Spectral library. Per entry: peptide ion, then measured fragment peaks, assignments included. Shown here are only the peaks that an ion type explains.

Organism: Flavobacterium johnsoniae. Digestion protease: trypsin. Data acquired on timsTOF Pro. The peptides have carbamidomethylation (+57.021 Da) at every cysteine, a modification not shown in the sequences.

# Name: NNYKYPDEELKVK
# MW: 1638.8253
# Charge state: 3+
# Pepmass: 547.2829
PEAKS
364.2191   61 (y6-H2O^2+), 374.2724   79 (y3), 375.1368   50 (b3-NH3), 392.1518   91 (b3), 470.2991   48 (internal-ELKV), 487.3551   89 (y4), 503.2203   91 (b4-NH3), 560.7967   409 (y9^2+),
616.4016   151 (y5), 624.8463   201 (y10^2+), 666.2808   151 (b5-NH3), 745.4462   262 (y6), 860.4711   49 (y7), 878.3748   41 (b7-NH3), 957.5330   1000 (y8), 1120.5771   46 (y9),
1639.8314   127 (parent)
Assignment confidence: high, 99%

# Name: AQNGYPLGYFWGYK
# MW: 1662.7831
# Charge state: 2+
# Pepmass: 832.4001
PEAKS
221.0919   14 (internal-GY), 268.1637   13 (internal-PLG), 297.1159   23 (b3-NH3), 300.1314   13 (internal-QNG), 310.1731   56 (y2), 314.1478   113 (b3), 318.1430   35 (internal-GYP), 335.1335   160 (internal-NGY),
354.1442   33 (b4-NH3), 367.1946   56 (y3), 371.1626   73 (b4), 432.1875   22 (internal-NGYP), 506.2346   204 (a5), 516.2231   29 (b5-H2O), 517.2054   207 (b5-NH3), 534.2299   242 (b5),
553.2774   70 (y4), 554.2371   18 (internal-GYFW), 700.3431   165 (y5), 716.3738   27 (a7), 727.3398   38 (b7-NH3), 744.3693   53 (b7), 823.8828   81 (parent-NH3^2+), 863.4037   33 (y6),
920.4304   192 (y7), 947.4258   24 (b9-NH3), 1033.5156   69 (y8), 1130.5670   1000 (y9), 1293.6331   40 (y10), 1464.6981   90 (y12), 1663.8009   195 (parent)
Assignment confidence: high, 99%